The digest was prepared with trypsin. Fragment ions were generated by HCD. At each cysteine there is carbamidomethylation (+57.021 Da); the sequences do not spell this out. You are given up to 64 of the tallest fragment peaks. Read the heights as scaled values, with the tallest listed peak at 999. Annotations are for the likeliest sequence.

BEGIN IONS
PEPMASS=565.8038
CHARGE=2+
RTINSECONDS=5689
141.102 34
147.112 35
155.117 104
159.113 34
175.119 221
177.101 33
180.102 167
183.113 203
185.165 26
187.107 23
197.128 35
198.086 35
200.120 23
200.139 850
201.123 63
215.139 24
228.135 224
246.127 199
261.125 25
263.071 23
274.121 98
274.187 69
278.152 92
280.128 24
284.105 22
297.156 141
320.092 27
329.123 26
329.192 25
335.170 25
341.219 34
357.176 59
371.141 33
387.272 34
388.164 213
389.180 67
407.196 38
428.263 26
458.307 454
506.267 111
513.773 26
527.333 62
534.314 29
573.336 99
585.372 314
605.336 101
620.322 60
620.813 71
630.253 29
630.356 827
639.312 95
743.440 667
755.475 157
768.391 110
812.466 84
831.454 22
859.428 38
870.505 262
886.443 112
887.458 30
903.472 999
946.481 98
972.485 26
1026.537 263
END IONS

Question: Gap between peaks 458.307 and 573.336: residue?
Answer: Spacing 115.029 -> aspartate (D), residue mass 115.027.

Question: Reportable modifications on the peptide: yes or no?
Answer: No, none to report.

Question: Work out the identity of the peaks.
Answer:
- 175.119: y1
- 200.139: a2
- 228.135: b2
- 246.127: int(LC-CO)
- 274.121: int(LC)
- 274.187: y2
- 357.176: int(LGDA)
- 371.141: b3-NH3
- 387.272: y3
- 388.164: b3
- 458.307: y4
- 573.336: y5
- 630.356: y6
- 743.440: y7
- 886.443: y8-NH3
- 903.472: y8

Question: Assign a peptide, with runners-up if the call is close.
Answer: NLCLGDAIVR, probability 99%

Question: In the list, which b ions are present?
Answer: b2 and b3.

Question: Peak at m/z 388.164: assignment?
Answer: mz=388.164; ion=b3; description=the first 3 residues (NLC), charge 1+

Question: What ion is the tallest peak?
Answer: Peak at m/z 903.472, assigned y8: the last 8 residues (CLGDAIVR), charge 1+.